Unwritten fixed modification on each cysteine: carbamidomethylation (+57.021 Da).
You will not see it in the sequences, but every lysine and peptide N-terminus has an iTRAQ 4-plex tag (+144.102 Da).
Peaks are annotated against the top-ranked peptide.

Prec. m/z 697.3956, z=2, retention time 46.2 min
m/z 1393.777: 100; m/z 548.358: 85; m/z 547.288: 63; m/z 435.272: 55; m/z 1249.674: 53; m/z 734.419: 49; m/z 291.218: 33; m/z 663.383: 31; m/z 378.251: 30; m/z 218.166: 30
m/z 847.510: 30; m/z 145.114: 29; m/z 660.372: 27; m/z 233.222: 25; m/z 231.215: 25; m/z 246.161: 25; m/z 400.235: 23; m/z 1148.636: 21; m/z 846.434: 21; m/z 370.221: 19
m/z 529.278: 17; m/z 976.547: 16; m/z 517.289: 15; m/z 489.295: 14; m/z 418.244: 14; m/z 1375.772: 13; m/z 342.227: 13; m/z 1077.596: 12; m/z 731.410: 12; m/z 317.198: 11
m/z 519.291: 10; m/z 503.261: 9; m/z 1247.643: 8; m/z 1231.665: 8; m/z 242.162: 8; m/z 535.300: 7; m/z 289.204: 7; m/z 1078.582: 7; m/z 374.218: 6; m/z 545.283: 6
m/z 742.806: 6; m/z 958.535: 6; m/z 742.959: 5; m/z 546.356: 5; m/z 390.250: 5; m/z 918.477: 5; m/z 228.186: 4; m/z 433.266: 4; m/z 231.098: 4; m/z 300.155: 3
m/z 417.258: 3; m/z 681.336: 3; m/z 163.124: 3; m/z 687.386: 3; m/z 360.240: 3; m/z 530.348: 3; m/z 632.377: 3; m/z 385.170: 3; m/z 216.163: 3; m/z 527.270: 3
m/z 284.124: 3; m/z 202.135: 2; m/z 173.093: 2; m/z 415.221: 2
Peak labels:
mz,ion
548.358,y4
547.288,b4
435.272,y3
734.419,y6
291.218,y1
663.383,y5
378.251,y2
218.166,a1
847.510,y7
660.372,b5
246.161,b1
400.235,b3-H2O
1148.636,y10
846.434,b7
529.278,b4-H2O
976.547,y8
418.244,b3
1077.596,y9
731.410,b6
317.198,b2
519.291,a4
289.204,a2
958.535,y8-H2O
390.250,a3
231.098,int. TE
300.155,int. IAD
417.258,y3-H2O
360.240,y2-H2O
530.348,y4-H2O
632.377,a5
173.093,int. AT
415.221,int. ATEI
Peptide candidates: {"TATEIADLGSK": "confident"}
Mods: only the fixed ones
Calculated monoisotopic mass: 1392.7704 Da
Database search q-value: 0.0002

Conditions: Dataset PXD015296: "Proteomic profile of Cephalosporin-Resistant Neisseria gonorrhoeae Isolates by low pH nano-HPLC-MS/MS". Source species: Neisseria gonorrhoeae. The sample: material: cells; medium: GC agar; time: 20 h growth; extract: whole-cell lysate, tryptic peptides; itraq channels: reference strain ATCC 49226 (114) and three cephalosporin-resistant clinical isolates (115, 116, 117). enzyme=trypsin. Acquisition was done on Q Exactive.